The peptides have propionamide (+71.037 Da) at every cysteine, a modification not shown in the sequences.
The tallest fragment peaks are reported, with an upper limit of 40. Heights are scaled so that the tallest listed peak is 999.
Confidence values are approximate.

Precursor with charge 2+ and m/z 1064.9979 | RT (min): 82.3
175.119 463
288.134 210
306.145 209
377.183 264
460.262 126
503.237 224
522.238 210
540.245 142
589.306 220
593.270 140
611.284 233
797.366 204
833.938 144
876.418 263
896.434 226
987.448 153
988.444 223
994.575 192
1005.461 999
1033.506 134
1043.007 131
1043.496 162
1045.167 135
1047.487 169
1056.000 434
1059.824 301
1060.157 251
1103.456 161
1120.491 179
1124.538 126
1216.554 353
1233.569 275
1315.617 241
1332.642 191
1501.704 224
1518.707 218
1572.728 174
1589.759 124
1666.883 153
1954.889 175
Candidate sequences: {"ASFAYAWVLDETGEERER": 0.99}
Error: -2.3 ppm; Intensity explained: 78%; Bonds covered: 12 of 17; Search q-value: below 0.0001; Source protein: HBS1-like protein (HBS1L, Q9Y450); Position in protein: 305-322; Observed mass: 2127.981 Da; Order not fixed by the main ion series: A1-F3, T12-E14, R16-E17
Fragment ions:
175.119 463 y1
288.134 210 b3-H2O
306.145 209 b3
377.183 264 b4
460.262 126 y3
503.237 224 ?
522.238 210 b5-H2O
540.245 142 b5
589.306 220 y4
593.270 140 b6-H2O
611.284 233 b6
797.366 204 b7
833.938 144 ?
876.418 263 y7
896.434 226 b8
987.448 153 y8-H2O
988.444 223 y8-NH3
994.575 192 ?
1005.461 999 y8
1033.506 134 ?
1043.007 131 ?
1043.496 162 ?
1045.167 135 ?
1047.487 169 ?
1056.000 434 prec-H2O 2+
1059.824 301 ?
1060.157 251 ?
1103.456 161 y9-NH3
1120.491 179 y9
1124.538 126 b10
1216.554 353 y10-NH3
1233.569 275 y10
1315.617 241 y11-NH3
1332.642 191 y11
1501.704 224 y12-NH3
1518.707 218 y12
1572.728 174 y13-NH3
1589.759 124 y13
1666.883 153 ?
1954.889 175 b17

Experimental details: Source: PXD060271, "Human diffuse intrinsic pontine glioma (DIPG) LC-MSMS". Sample source (organism): Homo sapiens. Cleaved with trypsin. The instrument in this experiment was Q Exactive HF; ions were fragmented by HCD.